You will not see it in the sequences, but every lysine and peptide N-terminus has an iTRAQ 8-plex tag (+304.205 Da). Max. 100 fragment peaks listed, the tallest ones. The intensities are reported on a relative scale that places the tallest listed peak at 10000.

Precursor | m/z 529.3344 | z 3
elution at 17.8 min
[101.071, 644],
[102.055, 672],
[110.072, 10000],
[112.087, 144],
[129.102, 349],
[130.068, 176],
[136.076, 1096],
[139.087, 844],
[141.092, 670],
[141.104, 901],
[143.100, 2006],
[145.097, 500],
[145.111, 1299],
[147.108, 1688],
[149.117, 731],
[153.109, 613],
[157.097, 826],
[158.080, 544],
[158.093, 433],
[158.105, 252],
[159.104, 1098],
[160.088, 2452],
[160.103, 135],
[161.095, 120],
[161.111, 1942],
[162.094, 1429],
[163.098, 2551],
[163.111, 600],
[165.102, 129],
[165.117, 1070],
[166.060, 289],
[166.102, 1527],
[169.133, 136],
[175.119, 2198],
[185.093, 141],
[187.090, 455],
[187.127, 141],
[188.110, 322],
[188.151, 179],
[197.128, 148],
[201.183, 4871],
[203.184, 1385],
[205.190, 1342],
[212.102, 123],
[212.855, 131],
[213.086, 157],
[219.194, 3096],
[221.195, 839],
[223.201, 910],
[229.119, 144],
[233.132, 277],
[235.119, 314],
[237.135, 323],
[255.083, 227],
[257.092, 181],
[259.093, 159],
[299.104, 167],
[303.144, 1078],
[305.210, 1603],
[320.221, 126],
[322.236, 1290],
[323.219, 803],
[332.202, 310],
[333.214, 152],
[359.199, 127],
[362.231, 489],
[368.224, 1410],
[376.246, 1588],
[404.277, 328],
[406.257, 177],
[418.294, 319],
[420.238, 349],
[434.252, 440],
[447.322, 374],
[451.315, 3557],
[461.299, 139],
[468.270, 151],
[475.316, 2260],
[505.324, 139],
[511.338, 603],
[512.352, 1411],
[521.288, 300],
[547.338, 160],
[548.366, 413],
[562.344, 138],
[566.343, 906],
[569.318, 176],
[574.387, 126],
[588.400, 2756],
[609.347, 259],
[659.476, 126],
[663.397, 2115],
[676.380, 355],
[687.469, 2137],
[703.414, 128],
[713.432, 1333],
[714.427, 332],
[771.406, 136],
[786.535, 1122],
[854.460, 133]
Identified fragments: y1 (451.315); y2 (566.343); y3 (663.397); y3++ (332.202); b1 (376.246); b2 (475.316); b3 (588.400); b4 (687.469); b5 (786.535); y7-H2O++ (547.338); a2 (447.322); a4 (659.476); imm H (110.072); tag ion (305.210)
Suggested sequence: AVLVVHPDK
Confidence: very strong
Other contenders: none
PTMs: only the fixed ones; Elemental formula: C59[13C]14H124N18[15N]2O18; Theoretical neutral mass: 1584.9813 Da; Mass error: +0.1 ppm; Order not fixed by the main ion series: none

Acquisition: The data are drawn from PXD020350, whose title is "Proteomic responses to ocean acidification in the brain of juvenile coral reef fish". The analysed material came from Acanthochromis polyacanthus. Experimental condition: material: whole brain; time: juvenile, 5 weeks old; extract: protein, tryptic peptides, SCX fractionated; mixed channels: control and elevated CO2 (short-term, long-term, inter-generational) for sensitive and tolerant parental phenotypes. Digested with trypsin. Data were collected on Q Exactive HF.